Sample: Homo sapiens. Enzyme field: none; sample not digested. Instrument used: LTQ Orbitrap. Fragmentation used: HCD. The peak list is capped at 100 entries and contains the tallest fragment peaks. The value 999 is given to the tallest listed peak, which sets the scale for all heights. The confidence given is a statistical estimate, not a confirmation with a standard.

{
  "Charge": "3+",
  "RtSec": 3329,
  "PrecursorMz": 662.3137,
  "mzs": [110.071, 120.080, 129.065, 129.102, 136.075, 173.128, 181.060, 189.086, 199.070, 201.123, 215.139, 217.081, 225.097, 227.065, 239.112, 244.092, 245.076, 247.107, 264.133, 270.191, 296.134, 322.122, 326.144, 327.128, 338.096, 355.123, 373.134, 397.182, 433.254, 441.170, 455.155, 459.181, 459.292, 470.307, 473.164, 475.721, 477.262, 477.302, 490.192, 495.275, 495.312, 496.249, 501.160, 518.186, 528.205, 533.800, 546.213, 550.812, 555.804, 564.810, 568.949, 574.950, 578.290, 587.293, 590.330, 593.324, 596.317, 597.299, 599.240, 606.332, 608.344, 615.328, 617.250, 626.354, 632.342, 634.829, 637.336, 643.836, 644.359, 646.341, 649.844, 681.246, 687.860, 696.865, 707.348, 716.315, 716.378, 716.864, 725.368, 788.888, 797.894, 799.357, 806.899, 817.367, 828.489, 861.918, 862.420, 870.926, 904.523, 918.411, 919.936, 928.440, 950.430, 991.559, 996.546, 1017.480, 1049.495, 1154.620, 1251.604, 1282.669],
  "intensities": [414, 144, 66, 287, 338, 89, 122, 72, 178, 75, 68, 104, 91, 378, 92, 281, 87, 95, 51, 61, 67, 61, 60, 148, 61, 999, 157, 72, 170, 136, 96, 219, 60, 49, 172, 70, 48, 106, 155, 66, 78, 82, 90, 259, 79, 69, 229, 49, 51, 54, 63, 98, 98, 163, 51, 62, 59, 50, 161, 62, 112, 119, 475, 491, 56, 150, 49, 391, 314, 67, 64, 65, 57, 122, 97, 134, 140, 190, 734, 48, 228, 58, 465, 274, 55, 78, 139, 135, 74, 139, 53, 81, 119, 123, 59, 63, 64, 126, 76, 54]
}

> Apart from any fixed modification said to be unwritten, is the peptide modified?
No, there is none to report.

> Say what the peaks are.
- H immonium, 110.071
- Y immonium, 136.075
- internal VT-CO, 173.128
- internal TS, 189.086
- internal VT, 201.123
- a2, 217.081
- internal SH, 225.097
- b2-H2O, 227.065
- internal HT, 239.112
- internal DQ, 244.092
- b2, 245.076
- internal LR, 270.191
- internal ASH, 296.134
- y3, 322.122
- internal SHT, 326.144
- b3-H2O, 355.123
- b3, 373.134
- internal ASHT, 397.182
- internal YLR, 433.254
- y4-H2O, 441.170
- y4, 459.181
- internal LRVT, 470.307
- b7-H2O 2+, 475.721
- b4-H2O, 518.186
- y5-H2O, 528.205
- y5, 546.213
- y11-H2O 2+, 578.290
- y11 2+, 587.293
- internal YYLR, 596.317
- y6-H2O, 599.240
- y6, 617.250
- y12-H2O 2+, 634.829
- y12 2+, 643.836
- b5-H2O, 681.246
- y7, 716.315
- y13 2+, 725.368
- y14-H2O 2+, 797.894
- y8-H2O, 799.357
- y14 2+, 806.899
- y8, 817.367
- y15-H2O 2+, 861.918
- y15-NH3 2+, 862.420
- y15 2+, 870.926
- y9, 918.411
- y16-NH3 2+, 919.936
- y16 2+, 928.440
- b7-H2O, 950.430
- y10, 1017.480
- b8-H2O, 1049.495
- b10-H2O, 1251.604

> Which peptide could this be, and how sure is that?
EDQYYLRVTTVASHTSD [99%]

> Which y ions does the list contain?
y3, y4, y5, y6, y7, y8, y9, y10, y11, y12, y13, y14, y15 and y16.

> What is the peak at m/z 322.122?
Assignment for m/z 322.122: y3, i.e. the last 3 residues (TSD), charge 1+.